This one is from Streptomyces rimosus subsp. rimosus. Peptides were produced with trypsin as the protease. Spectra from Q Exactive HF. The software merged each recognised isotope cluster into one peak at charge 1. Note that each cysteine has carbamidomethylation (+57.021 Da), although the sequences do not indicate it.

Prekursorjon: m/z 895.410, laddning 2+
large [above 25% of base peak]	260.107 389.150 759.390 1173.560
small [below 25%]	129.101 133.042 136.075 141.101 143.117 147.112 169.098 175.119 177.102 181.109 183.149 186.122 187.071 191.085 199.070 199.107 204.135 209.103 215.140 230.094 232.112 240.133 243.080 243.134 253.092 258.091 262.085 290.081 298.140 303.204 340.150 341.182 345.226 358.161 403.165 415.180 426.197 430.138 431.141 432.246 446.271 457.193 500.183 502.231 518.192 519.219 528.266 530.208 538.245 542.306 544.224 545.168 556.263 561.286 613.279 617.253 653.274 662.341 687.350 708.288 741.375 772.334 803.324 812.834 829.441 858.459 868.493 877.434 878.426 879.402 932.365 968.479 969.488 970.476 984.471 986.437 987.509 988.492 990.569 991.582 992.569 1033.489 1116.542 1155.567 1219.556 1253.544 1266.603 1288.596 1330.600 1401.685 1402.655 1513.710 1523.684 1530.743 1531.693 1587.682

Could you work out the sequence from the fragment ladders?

Charge 2+ and m/z 895.410 put the neutral mass of the precursor at 1788.805 Da.

y ions in order from the C-terminus, measured from water plus a proton (19.018):
y1 147.112: +128.094 = K
y2 204.135: +57.023 = G
y3 303.204: +99.069 = V
y4 432.246: +129.042 = E
y5 561.286: +129.040 = E
y6 662.341: +101.055 = T
y7 759.390: +97.049 = P
y8 858.459: +99.069 = V
y9 987.509: +129.050 = E
y10 1116.542: +129.033 = E
y11 1173.560: +57.018 = G
y12 1288.596: +115.036 = D
y13 1401.685: +113.089 = L/I
y14 1530.743: +129.058 = E
Intact peptide (MH+) less the final y ion: 259.07 = an unassigned stretch

From a start of one proton (1.007), the b ions read from the N-terminal end:
b2 260.107: +259.100 = a gap, perhaps C(+57.02) + V, or M + Q
b3 389.150: +129.043 = E
b4 502.231: +113.081 = L/I
b5 617.253: +115.022 = D
b 803.324: +186.071 = a gap, perhaps W, or A + D, or E + G
b 932.365: +129.041 = E

These steps get as far as <259.100>ELDGEEVPTEEVGK, leaving the gaps open. Any L could be I.

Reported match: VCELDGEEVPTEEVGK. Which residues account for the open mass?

259.100 = VC(+57.02) (calculated 259.099)
Its calculated mass is 1788.809 Da, and the precursor gives 1788.805.

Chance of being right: 0.99
Assignments:
ion	m/z
y7	759.390
b3	389.150
b2	260.107
y11	1173.560
internal PTEE	457.193
internal PTEEV	556.263
internal CE	290.081
y12	1288.596
y8	858.459
y2	204.135
internal CEL	403.165
y9	987.509
a2	232.112
y13	1401.685
y4	432.246
y3	303.204
internal CELD	518.192
y14	1530.743
y7-18	741.375
b5	617.253
y1-18	129.101
y10	1116.542
b4	502.231
internal DGEE	431.141
y9-18	969.488
b8	932.365
y1	147.112
internal ELD-18	340.150
y5	561.286
b7	803.324
internal ELDG	415.180
y9-17	970.476
internal CE-28	262.085
immonium C(cam)	133.042
internal PTEEVG	613.279
y11-18	1155.567
internal GE	187.071
internal ELD	358.161
y14-17	1513.710
y6	662.341
internal PT	199.107
internal EL-28	215.140
internal EL	243.134
y2-18	186.122